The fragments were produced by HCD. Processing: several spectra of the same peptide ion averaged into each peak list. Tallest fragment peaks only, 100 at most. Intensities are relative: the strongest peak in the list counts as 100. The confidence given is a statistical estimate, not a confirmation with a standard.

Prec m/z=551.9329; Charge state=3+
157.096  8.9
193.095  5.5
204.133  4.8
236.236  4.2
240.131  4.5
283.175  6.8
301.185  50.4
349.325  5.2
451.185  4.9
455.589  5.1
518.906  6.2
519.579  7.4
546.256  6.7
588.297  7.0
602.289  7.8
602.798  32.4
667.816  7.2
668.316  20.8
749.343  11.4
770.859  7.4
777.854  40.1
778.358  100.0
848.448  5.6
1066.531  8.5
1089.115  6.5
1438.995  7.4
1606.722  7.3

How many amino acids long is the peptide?
A total of 13 residues.

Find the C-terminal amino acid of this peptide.
Lysine (K)

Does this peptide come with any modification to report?
Yes, it bears oxidation on W6 and oxidation on K10.

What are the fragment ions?
b2: 157.10
y2: 204.13
y3-H2O: 283.18
y3: 301.19
y12+++: 518.91
precursor-NH3+++: 546.26
y9++: 602.29
y10++: 667.82
y11++: 749.34
y12++: 777.85
y8: 1066.53

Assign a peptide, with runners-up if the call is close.
1. VGYMHW(+15.99)YQQK(+15.99)PGK (90%)
2. VGYMH(+15.99)WYQQK(+15.99)PGK (5%)
These differ only in where the modification sits.